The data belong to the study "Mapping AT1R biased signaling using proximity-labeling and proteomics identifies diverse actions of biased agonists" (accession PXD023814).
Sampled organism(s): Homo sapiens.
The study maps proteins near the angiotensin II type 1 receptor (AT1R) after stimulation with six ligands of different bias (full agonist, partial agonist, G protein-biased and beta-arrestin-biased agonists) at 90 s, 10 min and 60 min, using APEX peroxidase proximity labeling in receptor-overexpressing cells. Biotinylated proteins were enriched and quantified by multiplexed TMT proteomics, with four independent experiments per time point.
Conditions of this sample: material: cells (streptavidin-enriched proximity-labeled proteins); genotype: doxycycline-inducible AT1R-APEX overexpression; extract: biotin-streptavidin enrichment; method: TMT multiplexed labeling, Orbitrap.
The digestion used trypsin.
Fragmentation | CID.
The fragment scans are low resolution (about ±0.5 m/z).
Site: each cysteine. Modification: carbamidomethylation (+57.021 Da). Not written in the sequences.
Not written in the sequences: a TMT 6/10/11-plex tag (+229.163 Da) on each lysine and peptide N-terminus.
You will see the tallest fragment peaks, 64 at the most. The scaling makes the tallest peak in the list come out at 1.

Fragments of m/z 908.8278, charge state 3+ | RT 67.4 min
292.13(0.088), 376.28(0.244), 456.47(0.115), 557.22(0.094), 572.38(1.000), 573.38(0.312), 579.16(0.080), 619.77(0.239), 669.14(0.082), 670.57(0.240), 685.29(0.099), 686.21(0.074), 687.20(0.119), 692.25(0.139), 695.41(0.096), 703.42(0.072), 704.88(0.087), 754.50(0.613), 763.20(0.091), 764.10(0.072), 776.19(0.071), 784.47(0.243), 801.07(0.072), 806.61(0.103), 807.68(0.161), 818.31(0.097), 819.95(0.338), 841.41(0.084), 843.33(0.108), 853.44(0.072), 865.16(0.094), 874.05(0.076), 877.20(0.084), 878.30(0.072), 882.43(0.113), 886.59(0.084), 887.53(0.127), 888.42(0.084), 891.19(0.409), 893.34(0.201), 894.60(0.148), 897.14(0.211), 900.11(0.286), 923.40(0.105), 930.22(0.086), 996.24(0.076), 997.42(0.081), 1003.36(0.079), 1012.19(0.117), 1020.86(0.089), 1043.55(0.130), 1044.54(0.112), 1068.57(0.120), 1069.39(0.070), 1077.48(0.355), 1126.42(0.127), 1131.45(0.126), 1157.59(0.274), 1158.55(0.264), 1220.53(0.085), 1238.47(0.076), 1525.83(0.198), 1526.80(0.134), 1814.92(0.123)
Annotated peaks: 376.28 y1, 456.47 y6^2, 557.22 b3 or y8^2, 572.38 y3, 573.38 y3 13C, 670.57 b4, 685.29 b10^2 or y4, 784.47 b5 or y12^2, 841.41 y13^2, 882.43 y14-NH3^2 or y14-H2O^2, 891.19 y14^2, 894.60 y6-NH3, 1020.86 b16^2, 1043.55 b7, 1077.48 b17^2, 1157.59 b8
Match: TLILNCVNPDNENSPEIPVK - 0.99
Modified residues: only the fixed ones; Precursor error: +1.7 ppm; Bonds covered: 8 of 19; Taxon: Homo sapiens; Order not shown by the fragments: T1-L4, N5-C6, P9-S14, P15-E16, P18-V19